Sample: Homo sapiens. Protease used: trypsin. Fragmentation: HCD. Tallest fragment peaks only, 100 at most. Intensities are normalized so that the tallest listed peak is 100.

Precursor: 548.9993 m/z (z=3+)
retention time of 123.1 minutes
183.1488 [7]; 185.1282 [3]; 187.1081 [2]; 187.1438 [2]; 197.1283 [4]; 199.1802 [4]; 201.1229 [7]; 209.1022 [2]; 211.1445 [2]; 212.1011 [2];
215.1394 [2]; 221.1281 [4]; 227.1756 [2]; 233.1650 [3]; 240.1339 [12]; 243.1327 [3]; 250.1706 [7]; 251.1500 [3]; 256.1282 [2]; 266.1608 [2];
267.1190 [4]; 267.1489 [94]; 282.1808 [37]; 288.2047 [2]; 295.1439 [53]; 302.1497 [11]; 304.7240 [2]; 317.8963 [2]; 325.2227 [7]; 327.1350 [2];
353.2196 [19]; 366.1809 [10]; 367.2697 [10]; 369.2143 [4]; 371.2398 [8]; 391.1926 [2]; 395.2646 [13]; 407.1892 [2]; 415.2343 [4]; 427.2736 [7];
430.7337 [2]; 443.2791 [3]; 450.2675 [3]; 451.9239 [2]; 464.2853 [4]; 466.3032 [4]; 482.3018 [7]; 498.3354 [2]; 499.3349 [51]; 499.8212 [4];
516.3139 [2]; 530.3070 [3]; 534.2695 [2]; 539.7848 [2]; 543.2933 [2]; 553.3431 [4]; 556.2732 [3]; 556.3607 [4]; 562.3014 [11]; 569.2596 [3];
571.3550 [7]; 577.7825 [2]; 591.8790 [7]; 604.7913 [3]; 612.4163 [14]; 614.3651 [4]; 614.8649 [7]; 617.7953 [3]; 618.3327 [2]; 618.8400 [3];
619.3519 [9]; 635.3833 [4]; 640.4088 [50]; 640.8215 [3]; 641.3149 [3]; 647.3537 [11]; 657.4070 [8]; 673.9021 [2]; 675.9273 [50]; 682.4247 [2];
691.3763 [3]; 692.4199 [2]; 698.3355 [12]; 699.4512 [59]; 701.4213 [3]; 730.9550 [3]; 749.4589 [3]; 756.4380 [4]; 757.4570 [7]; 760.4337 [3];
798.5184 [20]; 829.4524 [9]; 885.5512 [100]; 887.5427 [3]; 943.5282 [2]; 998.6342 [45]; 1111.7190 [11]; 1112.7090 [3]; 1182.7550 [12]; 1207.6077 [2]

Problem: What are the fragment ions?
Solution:
int. LP-28: 183.1488
int. AL: 185.1282
int. SV: 187.1081
int. PV: 197.1283
int. LI-28: 199.1802
int. IS: 201.1229
int. LP: 211.1445
int. LI: 227.1756
int. APA: 240.1339
y4^2+: 250.1706
a2: 267.1489
int. PAL: 282.1808
b2: 295.1439
int. APAL: 353.2196
b3: 366.1809
int. PALI: 395.2646
y12^3+: 427.2736
y8^2+: 443.2791
y4: 499.3349
y9^2+: 499.8212
b5: 534.2695
y10^2+: 556.3607
y11^2+: 591.8790
y5: 612.4163
y12^2+: 640.4088
b6: 647.3537
y13^2+: 675.9273
y6-17: 682.4247
y6: 699.4512
y14^2+: 749.4589
b7: 760.4337
y7: 798.5184
b8-18: 829.4524
y8: 885.5512
y9: 998.6342
y10: 1111.7190
y11: 1182.7550

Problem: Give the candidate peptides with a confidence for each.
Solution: FFAPALISVSLPVRK
Confidence in the match: confident